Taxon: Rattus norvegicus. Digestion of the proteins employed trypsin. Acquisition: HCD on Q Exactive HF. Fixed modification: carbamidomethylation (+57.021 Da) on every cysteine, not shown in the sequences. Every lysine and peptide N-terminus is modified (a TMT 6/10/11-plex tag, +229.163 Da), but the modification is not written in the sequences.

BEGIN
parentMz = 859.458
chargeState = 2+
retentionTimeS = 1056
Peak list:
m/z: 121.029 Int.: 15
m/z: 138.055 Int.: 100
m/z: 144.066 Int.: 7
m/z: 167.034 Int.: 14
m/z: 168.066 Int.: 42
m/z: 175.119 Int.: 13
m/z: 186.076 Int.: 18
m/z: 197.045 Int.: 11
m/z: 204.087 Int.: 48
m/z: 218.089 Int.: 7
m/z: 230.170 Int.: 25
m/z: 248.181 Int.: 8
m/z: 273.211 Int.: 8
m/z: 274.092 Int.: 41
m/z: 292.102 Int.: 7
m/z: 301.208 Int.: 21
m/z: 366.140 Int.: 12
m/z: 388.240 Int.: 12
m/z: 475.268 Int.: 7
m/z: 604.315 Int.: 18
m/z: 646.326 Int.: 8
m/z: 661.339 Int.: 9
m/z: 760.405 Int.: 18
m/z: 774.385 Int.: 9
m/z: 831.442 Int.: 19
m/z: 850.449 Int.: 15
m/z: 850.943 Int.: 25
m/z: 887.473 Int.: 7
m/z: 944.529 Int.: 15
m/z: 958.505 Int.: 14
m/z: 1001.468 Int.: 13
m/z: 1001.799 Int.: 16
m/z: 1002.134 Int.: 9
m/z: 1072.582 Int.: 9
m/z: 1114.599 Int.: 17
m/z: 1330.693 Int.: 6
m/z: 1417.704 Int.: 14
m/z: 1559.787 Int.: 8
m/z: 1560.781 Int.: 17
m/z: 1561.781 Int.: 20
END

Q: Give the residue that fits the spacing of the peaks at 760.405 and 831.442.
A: A gap of 71.037 fits alanine (A), residue mass 71.037.

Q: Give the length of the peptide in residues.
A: Residues: 15.

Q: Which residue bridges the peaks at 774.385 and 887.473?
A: The step is 113.088; leucine or isoleucine (L/I) has residue mass 113.084 and matches it.

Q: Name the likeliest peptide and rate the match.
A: ASSEGVAIQGQQGTR (very high, 99%)

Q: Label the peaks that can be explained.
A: 175.119 [y1+], 646.326 [y6+], 774.385 [y7+], 887.473 [y8+], 958.505 [y9+], 1114.599 [y11+], 1417.704 [y14+], 301.208 [b1+], 388.240 [b2+], 475.268 [b3+], 604.315 [b4+], 661.339 [b5+], 760.405 [b6+], 831.442 [b7+], 944.529 [b8+], 1072.582 [b9+], 273.211 [a1+], 850.449 [parent-H2O++], 850.943 [parent-NH3++], 230.170 [cleaved tag]

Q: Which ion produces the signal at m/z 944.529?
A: The peak at m/z 944.529 is assigned to b8+, which represents the first 8 residues (ASSEGVAI), charge 1+.